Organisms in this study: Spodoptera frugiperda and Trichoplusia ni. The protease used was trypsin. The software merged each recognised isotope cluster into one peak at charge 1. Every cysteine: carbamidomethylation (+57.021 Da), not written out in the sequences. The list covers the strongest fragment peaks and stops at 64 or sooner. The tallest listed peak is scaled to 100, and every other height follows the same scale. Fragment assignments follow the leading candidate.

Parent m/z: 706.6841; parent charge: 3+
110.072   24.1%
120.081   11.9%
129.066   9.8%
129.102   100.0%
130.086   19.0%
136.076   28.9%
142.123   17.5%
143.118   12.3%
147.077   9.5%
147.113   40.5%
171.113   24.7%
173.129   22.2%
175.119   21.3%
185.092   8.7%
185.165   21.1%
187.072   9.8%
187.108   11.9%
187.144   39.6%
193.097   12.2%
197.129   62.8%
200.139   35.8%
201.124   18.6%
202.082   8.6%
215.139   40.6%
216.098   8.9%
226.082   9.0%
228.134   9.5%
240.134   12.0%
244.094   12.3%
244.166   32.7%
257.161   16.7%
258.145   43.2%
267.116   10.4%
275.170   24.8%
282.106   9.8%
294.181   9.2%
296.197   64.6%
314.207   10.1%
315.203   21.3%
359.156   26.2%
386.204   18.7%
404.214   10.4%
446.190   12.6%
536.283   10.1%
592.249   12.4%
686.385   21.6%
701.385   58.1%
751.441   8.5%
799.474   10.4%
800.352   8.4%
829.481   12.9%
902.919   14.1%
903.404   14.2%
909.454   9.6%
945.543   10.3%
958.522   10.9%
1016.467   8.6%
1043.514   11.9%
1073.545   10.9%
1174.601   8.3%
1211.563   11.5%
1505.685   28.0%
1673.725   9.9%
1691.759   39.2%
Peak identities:
mz,ion
129.102,y1-H2O
130.086,y1-NH3
143.118,internal LG-CO
147.113,y1
171.113,internal LG
173.129,internal TV-CO
187.072,internal GE
187.144,a2
197.129,b2-H2O
201.124,internal TV
215.139,b2
226.082,internal GEG-H2O
244.094,internal GEG
257.161,y2-H2O
258.145,y2-NH3
275.170,y2
296.197,b3-H2O
314.207,b3
386.204,y3-H2O
404.214,y3
701.385,y6
829.481,y7
902.919,y16²⁺
958.522,y8
1073.545,y9
1174.601,y10
1505.685,y13
1673.725,y15-H2O
1691.759,y15
Proposed sequence: ITVLGEGNCTDEKPTVEQK, 99%
PTMs: only the fixed ones; Elemental formula: C88H148N24O34S; Calculated monoisotopic mass: 2117.0310 Da; Mass error: -0.3 ppm; Bond coverage: 12 of 18; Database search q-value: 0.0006; Neutral mass: 2117.030 Da